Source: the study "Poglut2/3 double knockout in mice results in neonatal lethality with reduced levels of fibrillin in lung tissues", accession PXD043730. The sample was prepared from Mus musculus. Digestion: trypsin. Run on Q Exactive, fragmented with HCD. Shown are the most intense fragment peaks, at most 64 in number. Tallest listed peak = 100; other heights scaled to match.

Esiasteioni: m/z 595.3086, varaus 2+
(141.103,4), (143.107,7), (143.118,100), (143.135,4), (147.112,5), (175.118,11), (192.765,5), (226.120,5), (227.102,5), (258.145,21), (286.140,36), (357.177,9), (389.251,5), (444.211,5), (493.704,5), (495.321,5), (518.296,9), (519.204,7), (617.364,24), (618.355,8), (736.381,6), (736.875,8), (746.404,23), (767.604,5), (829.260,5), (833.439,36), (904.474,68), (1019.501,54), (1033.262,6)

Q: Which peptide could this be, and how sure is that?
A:
1. GLDASEVELTR - 99%

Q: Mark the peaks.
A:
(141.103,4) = ?, (143.107,7) = ?, (143.118,100) = a2, (143.135,4) = ?, (147.112,5) = ?, (175.118,11) = y1, (192.765,5) = ?, (226.120,5) = ?, (227.102,5) = ?, (258.145,21) = a3, (286.140,36) = b3, (357.177,9) = b4, (389.251,5) = y3, (444.211,5) = b5, (493.704,5) = ?, (495.321,5) = ?, (518.296,9) = y4, (519.204,7) = ?, (617.364,24) = y5, (618.355,8) = ?, (736.381,6) = ?, (736.875,8) = ?, (746.404,23) = y6, (767.604,5) = ?, (829.260,5) = ?, (833.439,36) = y7, (904.474,68) = y8, (1019.501,54) = y9, (1033.262,6) = ?

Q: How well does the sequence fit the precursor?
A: Since the calculated m/z is 595.3066, the error works out to +3.4 ppm.